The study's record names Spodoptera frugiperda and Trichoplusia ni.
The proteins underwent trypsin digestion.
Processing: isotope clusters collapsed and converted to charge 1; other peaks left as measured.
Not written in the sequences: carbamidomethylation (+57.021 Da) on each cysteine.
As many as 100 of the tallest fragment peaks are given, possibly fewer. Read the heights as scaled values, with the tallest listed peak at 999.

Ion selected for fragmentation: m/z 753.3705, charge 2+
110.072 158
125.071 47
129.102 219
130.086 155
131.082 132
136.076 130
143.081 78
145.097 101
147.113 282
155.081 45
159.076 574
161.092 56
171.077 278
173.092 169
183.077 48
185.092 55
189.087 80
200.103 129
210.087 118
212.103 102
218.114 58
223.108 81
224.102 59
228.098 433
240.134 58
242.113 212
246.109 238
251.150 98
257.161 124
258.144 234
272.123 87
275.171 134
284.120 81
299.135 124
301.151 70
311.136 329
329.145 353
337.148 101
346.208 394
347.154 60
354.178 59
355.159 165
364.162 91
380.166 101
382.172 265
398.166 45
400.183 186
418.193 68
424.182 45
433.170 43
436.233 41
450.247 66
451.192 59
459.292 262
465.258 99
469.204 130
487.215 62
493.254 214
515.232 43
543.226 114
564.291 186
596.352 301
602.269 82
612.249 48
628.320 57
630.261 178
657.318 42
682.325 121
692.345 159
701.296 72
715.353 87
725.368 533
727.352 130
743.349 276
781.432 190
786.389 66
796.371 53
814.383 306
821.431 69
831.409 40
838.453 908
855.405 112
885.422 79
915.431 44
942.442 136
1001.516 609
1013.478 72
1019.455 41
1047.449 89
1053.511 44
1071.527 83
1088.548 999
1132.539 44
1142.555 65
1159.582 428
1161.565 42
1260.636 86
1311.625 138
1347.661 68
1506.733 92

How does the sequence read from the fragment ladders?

The uncharged mass of the precursor at m/z 753.3705 (2+) is 1504.726 Da.

y-ion series, C-terminus onward, starting at 19.018 (water plus a proton):
y1 147.113: +128.095 = K
y2 275.171: +128.058 = Q
y3 346.208: +71.037 = A
y4 459.292: +113.084 = L/I
y5 596.352: +137.060 = H
y7 781.432: +185.080 = possibly A + N, or G + Q
y8 838.453: +57.021 = G
y9 1001.516: +163.063 = Y
y10 1088.548: +87.032 = S
y11 1159.582: +71.034 = A
y12 1260.636: +101.054 = T
y13 1347.661: +87.025 = S
Remainder from the last y ion to MH+: 158.07 = possibly A + S, or G + T

b ions in order from the N-terminus, measured from a proton (1.007):
b2 159.076: +158.069 = possibly A + S, or G + T
b3 246.109: +87.033 = S
b4 347.154: +101.045 = T
b5 418.193: +71.039 = A
b? 1047.449: +629.256 = an open gap

What the steps support is <158.069>STASYG<185.080>HLAQK; they leave the rest open. L is written for L/I.

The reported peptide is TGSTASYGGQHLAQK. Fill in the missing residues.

TG accounts for the 158.069 gap (calc. 158.069).
GQ accounts for the 185.080 gap (calc. 185.080).
The peptide's calculated mass is 1504.727 Da.

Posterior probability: 0.99
Peak identities: 147.113 y1 | 275.171 y2 | 346.208 y3 | 459.292 y4 | 596.352 y5 | 781.432 y7 | 838.453 y8 | 1001.516 y9 | 1088.548 y10 | 1159.582 y11 | 1260.636 y12 | 1347.661 y13 | 159.076 b2 | 246.109 b3 | 347.154 b4 | 418.193 b5 | 1047.449 b11 | 129.102 y1-H2O | 130.086 y1-NH3 | 257.161 y2-H2O | 258.144 y2-NH3 | 821.431 y8-NH3 | 1071.527 y10-NH3 | 1142.555 y11-NH3 | 228.098 b3-H2O | 329.145 b4-H2O | 400.183 b5-H2O | 487.215 b6-H2O | 131.082 a2 | 218.114 a3 | 1019.455 a11 | 145.097 int. TA-CO | 155.081 int. TA-H2O | 161.092 int. ST-CO | 171.077 int. ST-H2O | 173.092 int. TA | 189.087 int. ST | 200.103 int. AQ | 251.150 int. HL | 380.166 int. GGQH | 436.233 int. GQHL | 450.247 int. QHLA | 110.072 imm H | 136.076 imm Y